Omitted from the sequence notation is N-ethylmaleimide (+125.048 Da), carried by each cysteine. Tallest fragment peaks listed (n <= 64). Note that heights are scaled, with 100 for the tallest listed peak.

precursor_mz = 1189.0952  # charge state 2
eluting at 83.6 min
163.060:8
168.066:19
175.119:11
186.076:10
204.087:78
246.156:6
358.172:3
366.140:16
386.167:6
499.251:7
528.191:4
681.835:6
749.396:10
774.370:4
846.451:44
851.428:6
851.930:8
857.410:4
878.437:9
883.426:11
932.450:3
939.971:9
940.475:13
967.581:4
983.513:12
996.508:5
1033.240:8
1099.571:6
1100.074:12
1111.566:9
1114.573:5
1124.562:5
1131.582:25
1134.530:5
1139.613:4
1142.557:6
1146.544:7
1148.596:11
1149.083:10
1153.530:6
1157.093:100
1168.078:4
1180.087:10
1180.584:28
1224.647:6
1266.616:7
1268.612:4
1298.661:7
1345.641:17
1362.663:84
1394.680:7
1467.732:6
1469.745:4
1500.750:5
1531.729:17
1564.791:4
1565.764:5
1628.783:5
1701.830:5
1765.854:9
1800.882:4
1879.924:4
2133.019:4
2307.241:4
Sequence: DGNVLLHEM[Oxidation]QIQHPTASMIAR 0.99
Molecular formula: C100H165N31O32S2 | Error: +3.4 ppm | Share of listed intensity explained: 51% | Cleavages seen: 14 of 20 | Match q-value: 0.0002 | Source protein: Chaperonin containing TCP1 subunit 6 (CCT6, Q9VXQ5) | Taxon: Drosophila melanogaster | Order not fixed by the main ion series: G2-V4, M9-Q10, T15-A16, S17-I19
Assignments:
y1: 175.12
y2: 246.16
y8: 846.45
y9: 983.51
y10: 1111.57
y11: 1224.65
y15: 1765.85
y15^2+: 883.43
y16^2+: 939.97
y17^2+: 996.51
y20^2+: 1131.58
b4: 386.17
b5: 499.25
b7: 749.40
b8: 878.44
b10: 1153.53
b11: 1266.62
b12: 1394.68
b13: 1531.73
b14: 1628.78
b16: 1800.88
y14-64: 1564.79
y15-64^2+: 851.43
b13-64: 1467.73
a4: 358.17
parent-64^2+: 1157.09
parent-18^2+: 1180.09
parent-17^2+: 1180.58
y15-64^2+ isotope: 851.93
y16^2+ isotope: 940.48

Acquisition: The sample was sourced from Drosophila melanogaster. Sample conditions: strain: S2R+; material: cells; silac mix: Hakai knockdown (heavy) vs lacZ control knockdown (light), forward. The digesting enzyme was trypsin. Fragmentation by HCD; spectra measured on Q Exactive Plus.